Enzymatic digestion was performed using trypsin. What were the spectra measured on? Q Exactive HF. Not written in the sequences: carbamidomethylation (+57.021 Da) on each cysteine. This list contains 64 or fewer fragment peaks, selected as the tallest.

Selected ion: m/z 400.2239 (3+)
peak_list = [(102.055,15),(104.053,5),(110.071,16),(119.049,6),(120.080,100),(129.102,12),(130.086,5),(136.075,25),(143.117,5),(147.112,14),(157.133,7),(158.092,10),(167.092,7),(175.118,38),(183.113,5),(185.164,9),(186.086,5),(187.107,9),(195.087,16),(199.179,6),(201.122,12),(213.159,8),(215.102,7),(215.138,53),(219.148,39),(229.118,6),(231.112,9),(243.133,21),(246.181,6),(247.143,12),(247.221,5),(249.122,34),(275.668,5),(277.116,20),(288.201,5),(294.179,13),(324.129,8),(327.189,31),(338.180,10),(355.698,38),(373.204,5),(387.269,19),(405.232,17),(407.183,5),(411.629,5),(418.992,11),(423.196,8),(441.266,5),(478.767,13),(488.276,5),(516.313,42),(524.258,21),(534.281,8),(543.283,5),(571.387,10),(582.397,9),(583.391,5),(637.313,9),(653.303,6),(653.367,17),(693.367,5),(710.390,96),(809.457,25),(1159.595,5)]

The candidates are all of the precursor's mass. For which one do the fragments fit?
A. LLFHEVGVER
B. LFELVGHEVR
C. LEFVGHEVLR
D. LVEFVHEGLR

Answer: C

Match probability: 0.99
Ion assignments:
- 102.055: imm(E)
- 110.071: imm(H)
- 120.080: imm(F)
- 158.092: y1-NH3
- 167.092: GH-CO internal
- 175.118: y1
- 185.164: VL-CO internal
- 195.087: GH internal
- 201.122: EV-CO internal
- 213.159: VL internal
- 215.138: a2
- 219.148: FV-CO internal
- 229.118: EV internal
- 243.133: b2
- 247.143: FV internal
- 249.122: EF-CO internal
- 277.116: EF internal
- 288.201: y2
- 324.129: GHE internal
- 327.189: y5++
- 355.698: y6++
- 387.269: y3
- 405.232: y7++
- 423.196: VGHE internal
- 478.767: y8++
- 516.313: y4
- 534.281: y9-H2O++
- 543.283: y9++
- 653.367: y5
- 693.367: y6-NH3
- 710.390: y6
- 809.457: y7